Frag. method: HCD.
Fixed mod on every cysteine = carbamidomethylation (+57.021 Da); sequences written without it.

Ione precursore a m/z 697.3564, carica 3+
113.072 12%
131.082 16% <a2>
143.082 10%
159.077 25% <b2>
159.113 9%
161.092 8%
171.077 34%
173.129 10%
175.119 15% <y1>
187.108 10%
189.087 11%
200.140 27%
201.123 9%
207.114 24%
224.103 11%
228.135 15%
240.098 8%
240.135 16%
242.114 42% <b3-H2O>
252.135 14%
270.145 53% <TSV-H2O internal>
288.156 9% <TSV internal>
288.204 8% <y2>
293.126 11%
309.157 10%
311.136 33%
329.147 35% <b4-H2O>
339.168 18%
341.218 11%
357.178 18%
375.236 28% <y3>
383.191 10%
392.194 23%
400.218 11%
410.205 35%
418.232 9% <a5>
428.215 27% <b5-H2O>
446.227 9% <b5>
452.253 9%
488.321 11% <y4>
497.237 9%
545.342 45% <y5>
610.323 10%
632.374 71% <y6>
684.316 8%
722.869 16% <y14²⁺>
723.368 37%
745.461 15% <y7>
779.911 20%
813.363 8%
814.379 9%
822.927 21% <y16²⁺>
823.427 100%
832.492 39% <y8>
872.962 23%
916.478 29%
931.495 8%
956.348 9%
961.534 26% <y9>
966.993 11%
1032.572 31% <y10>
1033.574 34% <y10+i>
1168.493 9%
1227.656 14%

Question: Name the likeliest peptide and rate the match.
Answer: ASTSVSISMGHAESLSGLSLR, 99%

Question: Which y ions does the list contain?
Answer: y1, y2, y3, y4, y5, y6, y7, y8, y9, y10, y14 and y16.

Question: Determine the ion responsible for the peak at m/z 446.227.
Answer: That's b5 at m/z 446.227, in other words the first 5 residues (ASTSV), charge 1+.

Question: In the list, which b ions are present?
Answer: b2 and b5.

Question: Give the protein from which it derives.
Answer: Ephrin type-A receptor 1 (EPHA1, P21709), residues 434 to 454.